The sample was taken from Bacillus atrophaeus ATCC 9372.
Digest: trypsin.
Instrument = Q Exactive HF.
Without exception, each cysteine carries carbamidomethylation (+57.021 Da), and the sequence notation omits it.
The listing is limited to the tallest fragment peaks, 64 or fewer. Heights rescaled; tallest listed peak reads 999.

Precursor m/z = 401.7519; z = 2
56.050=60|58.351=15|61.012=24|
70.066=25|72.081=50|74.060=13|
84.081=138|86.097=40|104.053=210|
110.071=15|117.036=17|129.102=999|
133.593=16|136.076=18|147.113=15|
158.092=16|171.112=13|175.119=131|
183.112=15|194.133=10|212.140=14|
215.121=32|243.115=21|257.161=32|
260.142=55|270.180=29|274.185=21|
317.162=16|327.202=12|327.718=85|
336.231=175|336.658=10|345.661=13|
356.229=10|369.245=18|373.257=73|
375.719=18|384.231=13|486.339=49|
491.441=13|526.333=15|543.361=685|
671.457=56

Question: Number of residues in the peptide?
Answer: Peptide length = 7 residues.

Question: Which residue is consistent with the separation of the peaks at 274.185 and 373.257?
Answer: The gap amounts to 99.072; the matching residue is valine (V) at residue mass 99.068.

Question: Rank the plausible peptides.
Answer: {"MKGIVVR": "99%"}

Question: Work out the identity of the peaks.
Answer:
immonium V	72.081
immonium K-NH3	84.081
immonium L/I	86.097
immonium M	104.053
y(1)-NH3	158.092
int(GI)	171.112
y(1)	175.119
b(2)-NH3	243.115
y(2)-NH3	257.161
b(2)	260.142
int(GIV)	270.180
y(2)	274.185
b(3)	317.162
y(6)-NH3^2+	327.718
y(6)^2+	336.231
y(3)-NH3	356.229
y(3)	373.257
y(4)	486.339
y(5)-NH3	526.333
y(5)	543.361
y(6)	671.457

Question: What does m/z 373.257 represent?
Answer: The peak at m/z 373.257 is y(3): the last 3 residues (VVR), charge 1+.